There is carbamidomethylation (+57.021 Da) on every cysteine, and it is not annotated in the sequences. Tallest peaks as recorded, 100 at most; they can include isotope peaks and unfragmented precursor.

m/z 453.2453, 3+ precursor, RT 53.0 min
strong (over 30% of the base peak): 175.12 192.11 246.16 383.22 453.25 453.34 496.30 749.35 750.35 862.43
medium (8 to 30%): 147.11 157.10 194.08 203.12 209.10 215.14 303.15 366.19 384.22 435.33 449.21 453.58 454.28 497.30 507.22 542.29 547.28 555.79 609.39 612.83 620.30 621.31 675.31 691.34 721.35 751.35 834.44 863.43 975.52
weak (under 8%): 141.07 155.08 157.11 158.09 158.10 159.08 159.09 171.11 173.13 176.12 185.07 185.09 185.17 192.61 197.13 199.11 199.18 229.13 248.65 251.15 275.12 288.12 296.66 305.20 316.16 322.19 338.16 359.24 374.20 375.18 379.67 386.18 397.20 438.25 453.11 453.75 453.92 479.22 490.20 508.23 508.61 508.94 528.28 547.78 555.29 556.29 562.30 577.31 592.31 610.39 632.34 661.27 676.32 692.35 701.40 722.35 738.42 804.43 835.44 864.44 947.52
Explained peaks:
157.11	y1-H2O
158.09	y1-NH3
175.12	y1
176.12	y1 iso1
192.11	y3^2
192.61	y3^2 iso1
209.10	internal-HA
229.13	y2-NH3
246.16	y2
248.65	y4^2
251.15	internal-LH
305.20	y5^2
322.19	internal-LHA
366.19	y3-NH3
375.18	b6^2
383.22	y3
384.22	y3 iso1
453.25	precursor^3
453.58	precursor^3 iso1
453.92	precursor^3 iso2
496.30	y4
497.30	y4 iso1
592.31	b10^2
609.39	y5
610.39	y5 iso1
620.30	b5
621.31	b5 iso1
721.35	a6
722.35	a6 iso1
738.42	y6
749.35	b6
750.35	b6 iso1
751.35	b6 iso2
834.44	a7
835.44	a7 iso1
862.43	b7
863.43	b7 iso1
864.44	b7 iso2
947.52	a8
975.52	b8
Best candidate: KYQEAELLHAR, probability 99%
Modified residues: none | Molecular formula: C60H96N18O18 | Explained intensity: 64% | Bond coverage: 6 of 10 | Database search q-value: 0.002 | Protein: Chlorophyll a-b binding protein, chloroplastic (CHLRE_02g110750v5, A0A2K3E2Y8) | Species: Chlamydomonas reinhardtii | Specificity: one end was not made by the enzyme | Order not shown by the fragments: K1-A5

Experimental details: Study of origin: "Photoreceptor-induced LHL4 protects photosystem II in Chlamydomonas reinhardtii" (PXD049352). Taxon: Chlamydomonas reinhardtii. The peptides come from proteins digested with trypsin. Source instrument: Orbitrap Exploris 480.